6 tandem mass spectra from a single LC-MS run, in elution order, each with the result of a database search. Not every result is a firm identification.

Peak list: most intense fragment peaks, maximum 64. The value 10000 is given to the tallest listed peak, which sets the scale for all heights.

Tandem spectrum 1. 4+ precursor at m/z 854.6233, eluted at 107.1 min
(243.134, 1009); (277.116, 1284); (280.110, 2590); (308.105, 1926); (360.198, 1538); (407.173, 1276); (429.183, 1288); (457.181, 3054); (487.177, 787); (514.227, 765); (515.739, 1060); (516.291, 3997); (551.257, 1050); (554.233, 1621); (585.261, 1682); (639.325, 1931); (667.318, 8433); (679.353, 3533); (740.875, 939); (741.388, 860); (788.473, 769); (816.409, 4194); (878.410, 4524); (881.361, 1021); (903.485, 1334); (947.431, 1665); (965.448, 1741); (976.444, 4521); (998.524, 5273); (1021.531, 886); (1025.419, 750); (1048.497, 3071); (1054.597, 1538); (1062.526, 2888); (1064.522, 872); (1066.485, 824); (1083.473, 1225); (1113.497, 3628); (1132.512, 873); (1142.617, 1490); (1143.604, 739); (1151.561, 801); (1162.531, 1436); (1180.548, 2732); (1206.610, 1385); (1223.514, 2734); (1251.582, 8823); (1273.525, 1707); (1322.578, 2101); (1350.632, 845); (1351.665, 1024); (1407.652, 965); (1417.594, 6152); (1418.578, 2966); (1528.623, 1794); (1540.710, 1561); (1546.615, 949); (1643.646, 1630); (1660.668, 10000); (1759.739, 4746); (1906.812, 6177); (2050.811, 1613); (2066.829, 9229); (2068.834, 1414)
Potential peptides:
- NGFHPIPNSTNAVC(cam)FVNEGSC(cam)HC(cam)HYGVGQR 90%
Bond coverage: 14 of 29
Source protein: Uncharacterized protein (A0A5K4FAK2)
Species: Schistosoma mansoni
Neutral mass: 3414.464 Da
Explained peaks:
(243.134, 1009) = ?; (277.116, 1284) = ?; (280.110, 2590) = int. C(cam)F-CO; (308.105, 1926) = int. C(cam)F; (360.198, 1538) = y3; (407.173, 1276) = int. VC(cam)F; (429.183, 1288) = ?; (457.181, 3054) = ?; (487.177, 787) = ?; (514.227, 765) = int. PNSTN; (515.739, 1060) = ?; (516.291, 3997) = y5; (551.257, 1050) = ?; (554.233, 1621) = y14+++; (585.261, 1682) = int. PNSTNA; (639.325, 1931) = ?; (667.318, 8433) = ?; (679.353, 3533) = y6; (740.875, 939) = ?; (741.388, 860) = ?; (788.473, 769) = ?; (816.409, 4194) = y7; (878.410, 4524) = b16++; (881.361, 1021) = ?; (903.485, 1334) = ?; (947.431, 1665) = b9-NH3; (965.448, 1741) = ?; (976.444, 4521) = y8; (998.524, 5273) = ?; (1021.531, 886) = ?; (1025.419, 750) = y17-NH3++; (1048.497, 3071) = b10-NH3; (1054.597, 1538) = ?; (1062.526, 2888) = ?; (1064.522, 872) = ?; (1066.485, 824) = ?; (1083.473, 1225) = y18++; (1113.497, 3628) = y9; (1132.512, 873) = ?; (1142.617, 1490) = ?; (1143.604, 739) = ?; (1151.561, 801) = ?; (1162.531, 1436) = b11-NH3; (1180.548, 2732) = ?; (1206.610, 1385) = ?; (1223.514, 2734) = ?; (1251.582, 8823) = ?; (1273.525, 1707) = y10; (1322.578, 2101) = ?; (1350.632, 845) = ?; (1351.665, 1024) = ?; (1407.652, 965) = ?; (1417.594, 6152) = y12; (1418.578, 2966) = ?; (1528.623, 1794) = b27++; (1540.710, 1561) = ?; (1546.615, 949) = y13; (1643.646, 1630) = y14-NH3; (1660.668, 10000) = y14; (1759.739, 4746) = y15; (1906.812, 6177) = y16; (2050.811, 1613) = ?; (2066.829, 9229) = y17; (2068.834, 1414) = ?

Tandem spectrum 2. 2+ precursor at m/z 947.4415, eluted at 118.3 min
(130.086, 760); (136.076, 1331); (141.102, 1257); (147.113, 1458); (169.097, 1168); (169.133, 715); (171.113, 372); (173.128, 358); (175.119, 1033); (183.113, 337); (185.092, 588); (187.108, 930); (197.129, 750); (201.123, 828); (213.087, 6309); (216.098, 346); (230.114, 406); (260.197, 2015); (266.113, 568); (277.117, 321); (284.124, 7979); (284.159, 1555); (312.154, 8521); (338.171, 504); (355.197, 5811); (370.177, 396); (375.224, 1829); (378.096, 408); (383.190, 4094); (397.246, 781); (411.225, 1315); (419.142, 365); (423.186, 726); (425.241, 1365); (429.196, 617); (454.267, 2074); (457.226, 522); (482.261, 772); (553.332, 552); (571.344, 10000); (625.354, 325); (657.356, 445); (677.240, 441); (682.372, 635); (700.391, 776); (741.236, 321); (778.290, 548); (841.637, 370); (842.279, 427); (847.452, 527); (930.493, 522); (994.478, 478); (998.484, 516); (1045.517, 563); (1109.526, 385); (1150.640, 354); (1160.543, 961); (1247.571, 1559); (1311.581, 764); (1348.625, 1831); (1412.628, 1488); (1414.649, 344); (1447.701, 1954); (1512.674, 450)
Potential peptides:
- APDVVTSDDM(ox)FEPVDLK 99%
Bond coverage: 13 of 16
Source protein: LIM zinc-binding domain-containing protein (A0A3Q0KKZ5)
Species: Schistosoma mansoni
Neutral mass: 1892.868 Da
Explained peaks:
(130.086, 760) = y1-NH3; (136.076, 1331) = ?; (141.102, 1257) = a2; (147.113, 1458) = y1; (169.097, 1168) = b2; (169.133, 715) = int. PV-CO; (171.113, 372) = ?; (173.128, 358) = int. VT-CO; (175.119, 1033) = ?; (183.113, 337) = int. VT-H2O; (185.092, 588) = int. PD-CO; (187.108, 930) = ?; (197.129, 750) = int. PV; (201.123, 828) = int. VT; (213.087, 6309) = int. PD; (216.098, 346) = ?; (230.114, 406) = ?; (260.197, 2015) = y2; (266.113, 568) = b3-H2O; (277.117, 321) = int. FE; (284.124, 7979) = b3; (284.159, 1555) = ?; (312.154, 8521) = int. PDV; (338.171, 504) = ?; (355.197, 5811) = a4; (370.177, 396) = ?; (375.224, 1829) = y3; (378.096, 408) = int. DDM(ox); (383.190, 4094) = b4; (397.246, 781) = ?; (411.225, 1315) = int. PDVV; (419.142, 365) = int. TSDD; (423.186, 726) = ?; (425.241, 1365) = int. PVDL; (429.196, 617) = ?; (454.267, 2074) = a5; (457.226, 522) = ?; (482.261, 772) = b5; (553.332, 552) = y5-H2O; (571.344, 10000) = y5; (625.354, 325) = ?; (657.356, 445) = ?; (677.240, 441) = ?; (682.372, 635) = y6-H2O; (700.391, 776) = y6; (741.236, 321) = ?; (778.290, 548) = ?; (841.637, 370) = ?; (842.279, 427) = ?; (847.452, 527) = y7; (930.493, 522) = y8-CH4SO; (994.478, 478) = y8; (998.484, 516) = ?; (1045.517, 563) = y9-CH4SO; (1109.526, 385) = y9; (1150.640, 354) = ?; (1160.543, 961) = y10-CH4SO; (1247.571, 1559) = y11-CH4SO; (1311.581, 764) = y11; (1348.625, 1831) = y12-CH4SO; (1412.628, 1488) = y12; (1414.649, 344) = ?; (1447.701, 1954) = y13-CH4SO; (1512.674, 450) = ?

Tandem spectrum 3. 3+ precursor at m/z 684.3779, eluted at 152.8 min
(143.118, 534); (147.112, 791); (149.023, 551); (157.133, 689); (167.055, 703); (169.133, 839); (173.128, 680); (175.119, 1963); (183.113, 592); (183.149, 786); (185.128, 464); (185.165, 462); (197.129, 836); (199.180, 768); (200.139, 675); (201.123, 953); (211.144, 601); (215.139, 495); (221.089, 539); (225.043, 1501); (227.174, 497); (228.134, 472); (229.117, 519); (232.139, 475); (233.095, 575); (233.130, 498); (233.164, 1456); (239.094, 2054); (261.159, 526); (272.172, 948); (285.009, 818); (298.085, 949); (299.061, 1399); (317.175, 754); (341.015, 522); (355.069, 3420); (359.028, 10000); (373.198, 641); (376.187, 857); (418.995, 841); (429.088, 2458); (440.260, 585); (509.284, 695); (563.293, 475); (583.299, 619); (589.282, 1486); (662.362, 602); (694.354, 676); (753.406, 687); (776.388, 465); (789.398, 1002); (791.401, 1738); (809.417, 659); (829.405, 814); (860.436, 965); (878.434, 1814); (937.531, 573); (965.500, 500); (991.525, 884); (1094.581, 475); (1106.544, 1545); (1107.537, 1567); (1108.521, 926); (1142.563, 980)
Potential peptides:
- YGIVPVGEISVAIAVSSPHR 90%
Bond coverage: 5 of 19
Source protein: Molybdopterin synthase sulfur carrier subunit (A0A5K4F8J9)
Species: Schistosoma mansoni
Neutral mass: 2050.112 Da
Explained peaks:
(143.118, 534) = ?; (147.112, 791) = ?; (149.023, 551) = ?; (157.133, 689) = ?; (167.055, 703) = ?; (169.133, 839) = ?; (173.128, 680) = ?; (175.119, 1963) = y1; (183.113, 592) = ?; (183.149, 786) = ?; (185.128, 464) = ?; (185.165, 462) = ?; (197.129, 836) = ?; (199.180, 768) = ?; (200.139, 675) = ?; (201.123, 953) = ?; (211.144, 601) = ?; (215.139, 495) = ?; (221.089, 539) = b2; (225.043, 1501) = ?; (227.174, 497) = ?; (228.134, 472) = ?; (229.117, 519) = ?; (232.139, 475) = ?; (233.095, 575) = ?; (233.130, 498) = ?; (233.164, 1456) = ?; (239.094, 2054) = ?; (261.159, 526) = ?; (272.172, 948) = ?; (285.009, 818) = ?; (298.085, 949) = ?; (299.061, 1399) = ?; (317.175, 754) = ?; (341.015, 522) = ?; (355.069, 3420) = ?; (359.028, 10000) = ?; (373.198, 641) = ?; (376.187, 857) = ?; (418.995, 841) = ?; (429.088, 2458) = ?; (440.260, 585) = ?; (509.284, 695) = ?; (563.293, 475) = ?; (583.299, 619) = y5; (589.282, 1486) = ?; (662.362, 602) = ?; (694.354, 676) = ?; (753.406, 687) = y7; (776.388, 465) = ?; (789.398, 1002) = ?; (791.401, 1738) = ?; (809.417, 659) = ?; (829.405, 814) = ?; (860.436, 965) = ?; (878.434, 1814) = ?; (937.531, 573) = y9; (965.500, 500) = ?; (991.525, 884) = ?; (1094.581, 475) = ?; (1106.544, 1545) = ?; (1107.537, 1567) = ?; (1108.521, 926) = ?; (1142.563, 980) = ?

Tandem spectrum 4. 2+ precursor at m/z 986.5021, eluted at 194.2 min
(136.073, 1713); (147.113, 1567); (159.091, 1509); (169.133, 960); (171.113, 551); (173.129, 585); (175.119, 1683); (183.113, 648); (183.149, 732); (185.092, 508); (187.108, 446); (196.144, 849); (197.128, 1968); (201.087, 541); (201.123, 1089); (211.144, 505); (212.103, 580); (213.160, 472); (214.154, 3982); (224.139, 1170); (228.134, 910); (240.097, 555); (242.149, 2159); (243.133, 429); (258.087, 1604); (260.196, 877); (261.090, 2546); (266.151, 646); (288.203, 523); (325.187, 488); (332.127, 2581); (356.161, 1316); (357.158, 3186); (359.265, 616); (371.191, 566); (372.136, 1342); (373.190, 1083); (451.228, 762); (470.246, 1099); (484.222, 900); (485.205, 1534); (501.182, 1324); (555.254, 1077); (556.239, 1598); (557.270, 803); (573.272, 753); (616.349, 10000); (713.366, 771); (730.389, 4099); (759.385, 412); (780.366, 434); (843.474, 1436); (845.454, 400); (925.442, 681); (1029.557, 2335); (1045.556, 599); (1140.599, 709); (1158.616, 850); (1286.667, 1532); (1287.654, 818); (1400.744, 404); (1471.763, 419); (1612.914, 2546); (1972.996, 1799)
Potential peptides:
- QIMEAIEQWINPC(cam)VLK 99%
Bond coverage: 11 of 15
Source protein: Putative endophilin B1 (A0A3Q0KS21)
Species: Schistosoma mansoni
Neutral mass: 1970.990 Da
Explained peaks:
(136.073, 1713) = ?; (147.113, 1567) = y1; (159.091, 1509) = imm. W; (169.133, 960) = ?; (171.113, 551) = ?; (173.129, 585) = ?; (175.119, 1683) = ?; (183.113, 648) = ?; (183.149, 732) = ?; (185.092, 508) = ?; (187.108, 446) = ?; (196.144, 849) = ?; (197.128, 1968) = ?; (201.087, 541) = int. EA; (201.123, 1089) = ?; (211.144, 505) = ?; (212.103, 580) = int. NP; (213.160, 472) = int. VL; (214.154, 3982) = a2; (224.139, 1170) = b2-H2O; (228.134, 910) = int. IN; (240.097, 555) = ?; (242.149, 2159) = b2; (243.133, 429) = int. IE; (258.087, 1604) = ?; (260.196, 877) = y2; (261.090, 2546) = int. ME; (266.151, 646) = ?; (288.203, 523) = ?; (325.187, 488) = int. INP; (332.127, 2581) = int. MEA; (356.161, 1316) = b3-NH3; (357.158, 3186) = int. PC(cam)V; (359.265, 616) = y3; (371.191, 566) = int. IEQ; (372.136, 1342) = int. NPC(cam); (373.190, 1083) = b3; (451.228, 762) = ?; (470.246, 1099) = int. PC(cam)VL; (484.222, 900) = b4-H2O; (485.205, 1534) = b4-NH3; (501.182, 1324) = ?; (555.254, 1077) = b5-H2O; (556.239, 1598) = b5-NH3; (557.270, 803) = int. IEQW; (573.272, 753) = b5; (616.349, 10000) = y5; (713.366, 771) = y6-NH3; (730.389, 4099) = y6; (759.385, 412) = ?; (780.366, 434) = ?; (843.474, 1436) = y7; (845.454, 400) = ?; (925.442, 681) = b8-H2O; (1029.557, 2335) = y8; (1045.556, 599) = ?; (1140.599, 709) = y9-NH3; (1158.616, 850) = ?; (1286.667, 1532) = y10; (1287.654, 818) = ?; (1400.744, 404) = ?; (1471.763, 419) = ?; (1612.914, 2546) = ?; (1972.996, 1799) = ?

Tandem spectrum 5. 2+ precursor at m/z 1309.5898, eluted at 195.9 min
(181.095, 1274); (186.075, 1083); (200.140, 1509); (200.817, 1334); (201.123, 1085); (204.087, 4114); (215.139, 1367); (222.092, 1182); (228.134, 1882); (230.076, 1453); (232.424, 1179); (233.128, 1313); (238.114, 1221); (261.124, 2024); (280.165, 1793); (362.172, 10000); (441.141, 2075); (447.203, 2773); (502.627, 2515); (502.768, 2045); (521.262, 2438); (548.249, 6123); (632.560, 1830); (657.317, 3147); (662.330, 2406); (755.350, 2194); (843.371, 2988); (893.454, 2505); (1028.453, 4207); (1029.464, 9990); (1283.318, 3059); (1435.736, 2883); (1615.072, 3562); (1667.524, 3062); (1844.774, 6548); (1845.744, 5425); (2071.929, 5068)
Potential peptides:
- TPYWLIANSWNEDWGENGYFR 60%
- none of these 40%
Neutral mass: 2617.165 Da
Explained peaks:
(181.095, 1274) = b2-H2O; (186.075, 1083) = ?; (200.140, 1509) = ?; (200.817, 1334) = ?; (201.123, 1085) = ?; (204.087, 4114) = ?; (215.139, 1367) = ?; (222.092, 1182) = ?; (228.134, 1882) = ?; (230.076, 1453) = ?; (232.424, 1179) = ?; (233.128, 1313) = ?; (238.114, 1221) = ?; (261.124, 2024) = ?; (280.165, 1793) = ?; (362.172, 10000) = b3; (441.141, 2075) = ?; (447.203, 2773) = int. PYW; (502.627, 2515) = ?; (502.768, 2045) = ?; (521.262, 2438) = ?; (548.249, 6123) = b4; (632.560, 1830) = ?; (657.317, 3147) = ?; (662.330, 2406) = ?; (755.350, 2194) = ?; (843.371, 2988) = ?; (893.454, 2505) = ?; (1028.453, 4207) = y8; (1029.464, 9990) = ?; (1283.318, 3059) = ?; (1435.736, 2883) = ?; (1615.072, 3562) = ?; (1667.524, 3062) = ?; (1844.774, 6548) = y15; (1845.744, 5425) = ?; (2071.929, 5068) = ?

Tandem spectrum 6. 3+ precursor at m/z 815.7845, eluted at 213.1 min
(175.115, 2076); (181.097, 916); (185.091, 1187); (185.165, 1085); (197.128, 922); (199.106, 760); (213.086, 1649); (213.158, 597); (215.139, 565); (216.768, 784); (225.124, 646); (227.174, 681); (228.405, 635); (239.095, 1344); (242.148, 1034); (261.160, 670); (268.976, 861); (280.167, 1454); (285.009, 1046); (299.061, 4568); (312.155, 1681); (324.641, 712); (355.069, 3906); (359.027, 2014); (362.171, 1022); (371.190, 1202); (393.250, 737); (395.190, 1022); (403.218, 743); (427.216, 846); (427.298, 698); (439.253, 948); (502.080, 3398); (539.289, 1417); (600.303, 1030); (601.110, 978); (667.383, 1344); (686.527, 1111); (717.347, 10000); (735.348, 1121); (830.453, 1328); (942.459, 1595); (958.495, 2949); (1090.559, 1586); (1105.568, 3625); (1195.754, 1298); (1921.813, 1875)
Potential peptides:
- QLEIISVPTVLFFQLGEEINR 90%
Bond coverage: 6 of 20
Source protein: Putative glutaredoxin, grx (G4V9X6)
Species: Schistosoma mansoni
Neutral mass: 2444.332 Da
Explained peaks:
(175.115, 2076) = ?; (181.097, 916) = ?; (185.091, 1187) = ?; (185.165, 1085) = ?; (197.128, 922) = ?; (199.106, 760) = ?; (213.086, 1649) = ?; (213.158, 597) = ?; (215.139, 565) = ?; (216.768, 784) = ?; (225.124, 646) = b2-NH3; (227.174, 681) = ?; (228.405, 635) = ?; (239.095, 1344) = ?; (242.148, 1034) = b2; (261.160, 670) = ?; (268.976, 861) = ?; (280.167, 1454) = ?; (285.009, 1046) = ?; (299.061, 4568) = ?; (312.155, 1681) = ?; (324.641, 712) = ?; (355.069, 3906) = ?; (359.027, 2014) = ?; (362.171, 1022) = ?; (371.190, 1202) = b3; (393.250, 737) = ?; (395.190, 1022) = ?; (403.218, 743) = ?; (427.216, 846) = ?; (427.298, 698) = ?; (439.253, 948) = ?; (502.080, 3398) = ?; (539.289, 1417) = ?; (600.303, 1030) = ?; (601.110, 978) = ?; (667.383, 1344) = ?; (686.527, 1111) = ?; (717.347, 10000) = y6; (735.348, 1121) = ?; (830.453, 1328) = y7; (942.459, 1595) = ?; (958.495, 2949) = y8; (1090.559, 1586) = ?; (1105.568, 3625) = y9; (1195.754, 1298) = ?; (1921.813, 1875) = ?

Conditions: The biological material was derived from Schistosoma mansoni. Recorded for this sample: material: male posterior third (back end); time: adult, 45 days after mouse infection; sex: male. Protease: trypsin.